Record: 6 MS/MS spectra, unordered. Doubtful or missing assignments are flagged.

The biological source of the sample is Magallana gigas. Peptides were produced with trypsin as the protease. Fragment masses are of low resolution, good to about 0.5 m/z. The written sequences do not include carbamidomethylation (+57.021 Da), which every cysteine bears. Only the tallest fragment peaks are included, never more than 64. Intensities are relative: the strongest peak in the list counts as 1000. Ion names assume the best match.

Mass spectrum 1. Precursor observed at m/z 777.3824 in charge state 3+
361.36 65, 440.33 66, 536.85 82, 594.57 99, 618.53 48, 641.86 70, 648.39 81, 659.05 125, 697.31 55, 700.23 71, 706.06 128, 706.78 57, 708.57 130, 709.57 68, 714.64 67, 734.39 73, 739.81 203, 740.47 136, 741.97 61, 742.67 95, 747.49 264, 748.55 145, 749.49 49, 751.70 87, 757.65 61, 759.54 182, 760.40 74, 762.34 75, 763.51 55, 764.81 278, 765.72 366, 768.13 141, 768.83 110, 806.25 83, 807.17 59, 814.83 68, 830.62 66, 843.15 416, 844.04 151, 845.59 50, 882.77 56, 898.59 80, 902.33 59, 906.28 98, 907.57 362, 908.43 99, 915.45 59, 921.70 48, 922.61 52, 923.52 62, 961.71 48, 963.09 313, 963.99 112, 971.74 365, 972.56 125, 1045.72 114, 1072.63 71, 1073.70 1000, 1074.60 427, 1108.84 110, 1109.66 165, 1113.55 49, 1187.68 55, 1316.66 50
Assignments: 648.39 -> y5; 1072.63 -> y9; 536.85 -> y9++; 1187.68 -> y10 +N[Deamidated]; 594.57 -> y10++; 1316.66 -> y11 +E; 659.05 -> y11++; 708.57 -> y12++ +V; 764.81 -> y13++ +I; 843.15 -> y15++ +GV; 907.57 -> y16++ +E; 971.74 -> y17++ +Q; 1073.70 -> y19++ +GF; 1108.84 -> y20++ +A; 739.81 -> y20+++; 915.45 -> b9; 906.28 -> b17++; 768.83 -> b15-NH3++ or b15-H2O++; 898.59 -> y16-H2O++ or b9-NH3
Peptide call: IAGFQEGVIVEN[Deamidated]GTHEQLMEK (confidence 99%)
PTMs: deamidation on N12 | Backbone bonds with an ion: 12 of 20 | Neutral mass: 2329.125 Da | Residues the ladder does not order: G3-F4, G7-V8, G13-E16, L18-K21

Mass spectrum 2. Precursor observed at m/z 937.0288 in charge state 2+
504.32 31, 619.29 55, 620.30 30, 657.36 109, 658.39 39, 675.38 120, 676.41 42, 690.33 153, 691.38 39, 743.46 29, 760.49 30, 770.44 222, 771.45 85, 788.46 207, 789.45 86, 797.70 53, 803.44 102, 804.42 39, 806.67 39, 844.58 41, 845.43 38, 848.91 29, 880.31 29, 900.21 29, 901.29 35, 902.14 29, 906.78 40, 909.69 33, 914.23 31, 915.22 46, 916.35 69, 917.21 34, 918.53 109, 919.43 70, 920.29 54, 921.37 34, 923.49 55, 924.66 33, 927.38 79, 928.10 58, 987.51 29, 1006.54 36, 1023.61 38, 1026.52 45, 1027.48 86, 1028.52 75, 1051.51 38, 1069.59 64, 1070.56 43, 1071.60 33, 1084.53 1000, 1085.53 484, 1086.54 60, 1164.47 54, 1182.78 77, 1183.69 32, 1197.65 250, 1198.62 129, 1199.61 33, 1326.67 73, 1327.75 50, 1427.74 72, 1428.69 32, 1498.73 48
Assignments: 504.32 -> y4; 619.29 -> y5 +D; 690.33 -> y6 +A; 803.44 -> y7 +I; 987.51 -> y9 +AL; 1084.53 -> y10 +P; 1197.65 -> y11 +L; 1326.67 -> y12 +E; 1427.74 -> y13 +T; 1498.73 -> y14 +A; 675.38 -> b6; 788.46 -> b7 +L; 1069.59 -> b10 +PAL; 1182.78 -> b11 +I; 657.36 -> b6-H2O; 770.44 -> b7-H2O; 1051.51 -> b10-H2O; 760.49 -> a7; 620.30 -> y5 isotope; 658.39 -> b6-H2O isotope; 676.41 -> b6 isotope; 691.38 -> y6 isotope; 771.45 -> b7-H2O isotope; 789.45 -> b7 isotope; 804.42 -> y7 isotope; 1070.56 -> b10 isotope; 1085.53 -> y10 isotope; 1183.69 -> b11 isotope; 1198.62 -> y11 isotope; 1327.75 -> y12 isotope; 1428.69 -> y13 isotope
Peptide call: LFIATELPALIADETVR selected as M+1 (confidence 99%)
PTMs: none | Backbone bonds with an ion: 10 of 16 | Neutral mass: 1872.043 Da (M+1 peak) | Residues the ladder does not order: L1-I3, A9-L10, E14-R17

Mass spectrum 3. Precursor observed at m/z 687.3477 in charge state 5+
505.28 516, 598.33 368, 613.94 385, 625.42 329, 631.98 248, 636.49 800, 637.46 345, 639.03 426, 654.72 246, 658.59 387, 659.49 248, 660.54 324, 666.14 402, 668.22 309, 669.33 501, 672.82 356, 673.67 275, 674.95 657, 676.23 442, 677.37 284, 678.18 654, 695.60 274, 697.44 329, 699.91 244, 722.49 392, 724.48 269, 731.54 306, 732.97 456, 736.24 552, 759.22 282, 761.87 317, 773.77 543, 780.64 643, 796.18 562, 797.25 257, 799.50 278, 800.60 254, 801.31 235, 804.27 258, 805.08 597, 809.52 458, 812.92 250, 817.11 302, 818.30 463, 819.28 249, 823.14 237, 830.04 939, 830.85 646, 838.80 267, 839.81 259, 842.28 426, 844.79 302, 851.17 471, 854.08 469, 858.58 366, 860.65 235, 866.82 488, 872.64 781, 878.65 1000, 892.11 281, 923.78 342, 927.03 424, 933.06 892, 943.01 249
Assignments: 505.28 -> y4; 636.49 -> y5 +M; 799.50 -> y6 +Y; 866.82 -> y15++; 660.54 -> b6; 872.64 -> b8 +VL; 851.17 -> b16++; 637.46 -> y5 isotope
Peptide call: TDVDKTVLAGLLSSHYVLSDKDSSTYMFNPK selected as M+1 (confidence 98%)
PTMs: none | Backbone bonds with an ion: 6 of 30 | Neutral mass: 3431.702 Da (M+1 peak) | Residues the ladder does not order: T1-T6, V7-L8, A9-Y16, V17-T25, F28-K31

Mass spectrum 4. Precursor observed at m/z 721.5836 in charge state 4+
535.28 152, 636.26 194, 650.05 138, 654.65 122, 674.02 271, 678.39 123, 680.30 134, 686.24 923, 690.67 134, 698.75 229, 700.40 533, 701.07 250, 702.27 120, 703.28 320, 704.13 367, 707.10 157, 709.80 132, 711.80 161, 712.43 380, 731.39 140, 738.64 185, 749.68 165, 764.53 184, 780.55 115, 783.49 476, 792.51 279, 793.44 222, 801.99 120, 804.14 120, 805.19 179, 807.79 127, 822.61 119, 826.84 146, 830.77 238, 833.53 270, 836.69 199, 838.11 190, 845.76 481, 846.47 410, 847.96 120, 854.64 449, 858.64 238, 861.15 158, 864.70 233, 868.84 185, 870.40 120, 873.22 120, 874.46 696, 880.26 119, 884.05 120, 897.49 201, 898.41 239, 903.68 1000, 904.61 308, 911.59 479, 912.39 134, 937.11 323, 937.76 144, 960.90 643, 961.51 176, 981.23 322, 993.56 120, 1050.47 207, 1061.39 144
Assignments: 535.28 -> y4; 636.26 -> y5 +T; 783.49 -> y6 +F; 898.41 -> y7 +D; 1061.39 -> y8 +Y; 650.05 -> b11++; 700.40 -> b12++ +T; 764.53 -> b13++ +Q; 845.76 -> b14++ +Y; 911.59 -> b15++ +M; 1050.47 -> b17++ +YD; 874.46 -> b21+++; 903.68 -> b22+++ +S
Peptide call: YKSPDESIHQLTQYMYDFTCLSR selected as M+1 (confidence 98%)
PTMs: only the fixed ones | Backbone bonds with an ion: 11 of 22 | Neutral mass: 2882.305 Da (M+1 peak) | Residues the ladder does not order: Y1-L11, C20-L21

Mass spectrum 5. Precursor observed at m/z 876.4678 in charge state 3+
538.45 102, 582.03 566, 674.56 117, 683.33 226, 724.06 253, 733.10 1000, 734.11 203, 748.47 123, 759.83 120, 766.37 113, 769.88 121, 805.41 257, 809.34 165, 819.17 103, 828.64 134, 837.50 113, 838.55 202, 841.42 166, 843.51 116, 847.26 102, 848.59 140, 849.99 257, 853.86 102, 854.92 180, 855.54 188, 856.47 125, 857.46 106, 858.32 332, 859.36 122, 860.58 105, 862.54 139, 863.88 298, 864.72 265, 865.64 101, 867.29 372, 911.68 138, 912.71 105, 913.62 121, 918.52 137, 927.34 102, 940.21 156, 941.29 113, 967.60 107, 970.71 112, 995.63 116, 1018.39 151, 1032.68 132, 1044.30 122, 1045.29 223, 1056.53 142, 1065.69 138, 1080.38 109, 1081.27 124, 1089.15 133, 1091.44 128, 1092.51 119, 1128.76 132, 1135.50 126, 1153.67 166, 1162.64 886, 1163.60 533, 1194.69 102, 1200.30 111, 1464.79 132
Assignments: 748.47 -> y6; 805.41 -> y7 +G; 1065.69 -> y9 +FI; 1162.64 -> y10 +P; 582.03 -> y10++; 769.88 -> y13++ +YNV; 1045.29 -> y19++; 538.45 -> b5; 683.33 -> b13++; 1464.79 -> b14 +V; 733.10 -> b14++; 911.68 -> b17++ +PFI; 940.21 -> b18++ +G; 1032.68 -> b20++ +NA; 1089.15 -> b21++ +L; 724.06 -> b14-H2O++; 854.92 -> y15++ or b16++; 918.52 -> y8 or b9; 1163.60 -> y10 isotope
Peptide call: TLSHVPGPEGIYNVPFIGNALQFR selected as M+1 (confidence 99%)
PTMs: none | Backbone bonds with an ion: 9 of 23 | Neutral mass: 2626.382 Da (M+1 peak) | Residues the ladder does not order: T1-V5, P6-I11, Y12-N13, F16-I17, N19-A20, Q22-R24

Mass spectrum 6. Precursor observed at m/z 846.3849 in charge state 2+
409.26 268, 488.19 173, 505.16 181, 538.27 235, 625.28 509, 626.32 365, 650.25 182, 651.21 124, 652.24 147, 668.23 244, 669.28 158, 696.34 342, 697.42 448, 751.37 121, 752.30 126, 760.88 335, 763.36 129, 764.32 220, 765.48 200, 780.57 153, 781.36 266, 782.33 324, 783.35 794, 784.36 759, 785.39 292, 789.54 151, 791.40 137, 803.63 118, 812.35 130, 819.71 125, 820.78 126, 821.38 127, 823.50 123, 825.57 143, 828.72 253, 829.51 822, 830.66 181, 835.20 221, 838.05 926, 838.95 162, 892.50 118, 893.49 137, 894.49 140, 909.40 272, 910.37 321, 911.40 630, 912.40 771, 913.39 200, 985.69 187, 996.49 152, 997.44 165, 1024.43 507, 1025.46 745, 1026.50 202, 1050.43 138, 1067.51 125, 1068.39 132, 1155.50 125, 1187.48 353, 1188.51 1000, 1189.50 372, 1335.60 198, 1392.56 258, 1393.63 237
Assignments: no assignments
Peptide call: no confident match
Neutral mass: 1690.755 Da